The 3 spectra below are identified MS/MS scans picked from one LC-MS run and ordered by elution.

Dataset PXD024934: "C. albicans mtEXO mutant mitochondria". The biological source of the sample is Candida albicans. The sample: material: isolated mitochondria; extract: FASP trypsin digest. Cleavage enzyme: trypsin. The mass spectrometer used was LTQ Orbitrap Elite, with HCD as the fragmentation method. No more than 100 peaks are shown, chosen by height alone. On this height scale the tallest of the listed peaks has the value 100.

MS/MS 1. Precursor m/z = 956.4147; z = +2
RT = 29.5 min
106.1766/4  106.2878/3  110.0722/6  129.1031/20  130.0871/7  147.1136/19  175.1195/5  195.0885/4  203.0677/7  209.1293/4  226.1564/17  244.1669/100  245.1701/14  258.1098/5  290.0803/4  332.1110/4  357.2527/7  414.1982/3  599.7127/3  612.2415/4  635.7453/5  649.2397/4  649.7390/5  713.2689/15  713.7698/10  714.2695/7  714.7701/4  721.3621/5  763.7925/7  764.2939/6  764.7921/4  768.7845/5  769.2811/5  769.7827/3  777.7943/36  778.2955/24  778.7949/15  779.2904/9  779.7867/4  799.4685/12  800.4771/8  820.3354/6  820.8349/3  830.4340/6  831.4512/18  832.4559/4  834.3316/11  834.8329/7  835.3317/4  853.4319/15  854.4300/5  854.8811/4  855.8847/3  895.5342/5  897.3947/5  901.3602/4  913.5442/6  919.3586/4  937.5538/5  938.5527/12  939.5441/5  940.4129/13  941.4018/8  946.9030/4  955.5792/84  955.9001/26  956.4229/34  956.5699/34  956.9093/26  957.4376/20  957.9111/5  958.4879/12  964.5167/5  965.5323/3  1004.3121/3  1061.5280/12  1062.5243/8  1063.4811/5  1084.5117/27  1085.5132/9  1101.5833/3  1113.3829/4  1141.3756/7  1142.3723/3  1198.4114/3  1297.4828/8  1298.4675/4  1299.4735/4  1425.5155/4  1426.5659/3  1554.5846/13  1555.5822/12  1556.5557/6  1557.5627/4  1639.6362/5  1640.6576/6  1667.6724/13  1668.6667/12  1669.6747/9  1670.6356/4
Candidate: SDEC[Carbamidomethyl]GTC[Carbamidomethyl]HGHGVQEIPK picked at isotope +1
Assignment confidence: 99%
What each peak is: Imm-H 110.0722, y1-H2O 129.1031, y1-NH3 130.0871, y1 147.1136, HG internal 195.0885, b2 203.0677, y2-H2O 226.1564, y2 244.1669, y2 isotope 245.1701, QE internal 258.1098, EC[Carbamidomethyl] internal 290.0803, b3 332.1110, y3 357.2527, GVQE internal 414.1982, b11^2+ 599.7127, b12^2+ 649.2397, b12^2+ isotope 649.7390, b13^2+ 713.2689, b13^2+ isotope 713.7698, b13^2+ 2nd isotope 714.2695, b13^2+ 3rd isotope 714.7701, b14-H2O^2+ 768.7845, b14-NH3^2+ 769.2811, b14-NH3^2+ isotope 769.7827, b14^2+ 777.7943, b14^2+ isotope 778.2955, b14^2+ 2nd isotope 778.7949, b14^2+ 3rd isotope 779.2904, b15^2+ 834.3316, b15^2+ isotope 834.8329, b15^2+ 2nd isotope 835.3317, y15^2+ 854.8811, precursor-H2O^2+ 946.9030, y9 964.5167, b9 1004.3121, y10 1101.5833, a10 1113.3829, b10 1141.3756, b10 isotope 1142.3723, b11 1198.4114, b12 1297.4828, b13 1425.5155, b14 1554.5846, b14 isotope 1555.5822, b15 1667.6724, b15 isotope 1668.6667, b15 2nd isotope 1669.6747

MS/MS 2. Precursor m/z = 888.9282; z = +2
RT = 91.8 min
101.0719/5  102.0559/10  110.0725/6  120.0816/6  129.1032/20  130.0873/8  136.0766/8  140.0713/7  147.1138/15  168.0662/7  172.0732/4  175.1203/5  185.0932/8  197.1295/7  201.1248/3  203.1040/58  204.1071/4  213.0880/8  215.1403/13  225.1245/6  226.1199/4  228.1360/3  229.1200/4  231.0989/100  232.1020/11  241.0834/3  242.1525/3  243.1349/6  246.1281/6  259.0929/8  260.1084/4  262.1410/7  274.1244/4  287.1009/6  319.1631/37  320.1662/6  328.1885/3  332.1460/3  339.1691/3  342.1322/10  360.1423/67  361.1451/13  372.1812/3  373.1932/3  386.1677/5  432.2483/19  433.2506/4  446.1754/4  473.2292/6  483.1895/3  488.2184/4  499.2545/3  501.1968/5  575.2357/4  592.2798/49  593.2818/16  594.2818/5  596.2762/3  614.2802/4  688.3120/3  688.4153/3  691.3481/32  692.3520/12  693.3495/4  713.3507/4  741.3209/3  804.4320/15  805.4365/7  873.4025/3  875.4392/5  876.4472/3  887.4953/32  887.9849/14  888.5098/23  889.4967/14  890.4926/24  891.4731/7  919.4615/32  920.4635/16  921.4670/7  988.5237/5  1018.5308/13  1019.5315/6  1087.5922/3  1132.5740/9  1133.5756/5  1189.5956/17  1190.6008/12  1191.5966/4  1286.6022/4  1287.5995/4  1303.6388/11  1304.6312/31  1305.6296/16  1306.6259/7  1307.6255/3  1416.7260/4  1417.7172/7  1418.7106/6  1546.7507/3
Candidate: TEELN[Deamidated]GNVDIVC[Carbamidomethyl]IGDK
Assignment confidence: 99%
What each peak is: Imm-E 102.0559, y1-H2O 129.1032, y1-NH3 130.0873, y1 147.1138, GN internal 172.0732, LN[Deamidated]-CO internal 201.1248, a2 203.1040, a2 isotope 204.1071, b2-H2O 213.0880, EL-CO internal 215.1403, EL-H2O internal 225.1245, LN[Deamidated] internal 229.1200, b2 231.0989, b2 isotope 232.1020, EE-H2O internal 241.0834, EL internal 243.1349, C[Carbamidomethyl]I-CO internal 246.1281, EE internal 259.0929, VC[Carbamidomethyl] internal 260.1084, y2 262.1410, C[Carbamidomethyl]I internal 274.1244, N[Deamidated]GN internal 287.1009, y3 319.1631, y3 isotope 320.1662, VDI internal 328.1885, a3 332.1460, b3-H2O 342.1322, b3 360.1423, b3 isotope 361.1451, EEL internal 372.1812, IVC[Carbamidomethyl] internal 373.1932, N[Deamidated]GNV internal 386.1677, y4 432.2483, y4 isotope 433.2506, C[Carbamidomethyl]IGD internal 446.1754, b4 473.2292, DIVC[Carbamidomethyl] internal 488.2184, y5 592.2798, y5 isotope 593.2818, y5 2nd isotope 594.2818, y6 691.3481, y6 isotope 692.3520, y6 2nd isotope 693.3495, y7 804.4320, y7 isotope 805.4365, y8 919.4615, y8 isotope 920.4635, y8 2nd isotope 921.4670, y9 1018.5308, y9 isotope 1019.5315, y10 1132.5740, y10 isotope 1133.5756, y11 1189.5956, y11 isotope 1190.6008, y11 2nd isotope 1191.5966, y12-H2O 1286.6022, y12-NH3 1287.5995, y12 1304.6312, y12 isotope 1305.6296, y12 2nd isotope 1306.6259, y12 3rd isotope 1307.6255, y13 1417.7172, y13 isotope 1418.7106, y14 1546.7507

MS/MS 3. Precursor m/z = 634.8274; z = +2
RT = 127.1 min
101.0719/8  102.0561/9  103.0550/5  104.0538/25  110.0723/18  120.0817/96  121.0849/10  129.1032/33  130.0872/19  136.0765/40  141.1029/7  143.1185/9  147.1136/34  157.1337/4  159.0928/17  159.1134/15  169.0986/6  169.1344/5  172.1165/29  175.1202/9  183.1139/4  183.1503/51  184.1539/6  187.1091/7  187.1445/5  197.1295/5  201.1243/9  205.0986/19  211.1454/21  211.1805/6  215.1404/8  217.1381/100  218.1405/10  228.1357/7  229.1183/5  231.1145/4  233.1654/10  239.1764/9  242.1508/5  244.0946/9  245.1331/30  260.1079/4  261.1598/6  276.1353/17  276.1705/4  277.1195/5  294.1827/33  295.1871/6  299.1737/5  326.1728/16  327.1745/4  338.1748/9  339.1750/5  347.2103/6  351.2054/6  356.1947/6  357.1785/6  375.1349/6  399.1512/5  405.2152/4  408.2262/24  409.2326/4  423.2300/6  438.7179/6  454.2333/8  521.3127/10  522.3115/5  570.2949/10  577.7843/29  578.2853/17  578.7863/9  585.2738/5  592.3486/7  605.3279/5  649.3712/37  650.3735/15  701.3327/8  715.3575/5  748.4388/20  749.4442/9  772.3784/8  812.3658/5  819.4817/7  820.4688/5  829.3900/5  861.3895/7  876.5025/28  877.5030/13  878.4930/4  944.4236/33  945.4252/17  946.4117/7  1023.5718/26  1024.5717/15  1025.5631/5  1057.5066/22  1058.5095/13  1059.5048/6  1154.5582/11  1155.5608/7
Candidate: IPLDQMFEFK picked at isotope +1
Assignment confidence: 99%
What each peak is: Imm-Q 101.0719, Imm-E 102.0561, Imm-M 104.0538, Imm-F 120.0817, Imm-F isotope 121.0849, y1-H2O 129.1032, y1-NH3 130.0872, y1 147.1136, a2 183.1503, a2 isotope 184.1539, b2 211.1454, y2-H2O 276.1705, y2 294.1827, y2 isotope 295.1871, PLD internal 326.1728, PLD internal isotope 327.1745, LDQ internal 357.1785, DQM internal 375.1349, y3-H2O 405.2152, y3 423.2300, PLDQ internal 454.2333, y4 570.2949, y9^2+ 577.7843, y9^2+ isotope 578.2853, y9^2+ 2nd isotope 578.7863, PLDQM internal 585.2738, y5 701.3327, y6-NH3 812.3658, y6 829.3900, y7 944.4236, y7 isotope 945.4252, y8 1057.5066, y8 isotope 1058.5095, y8 2nd isotope 1059.5048, y9 1154.5582, y9 isotope 1155.5608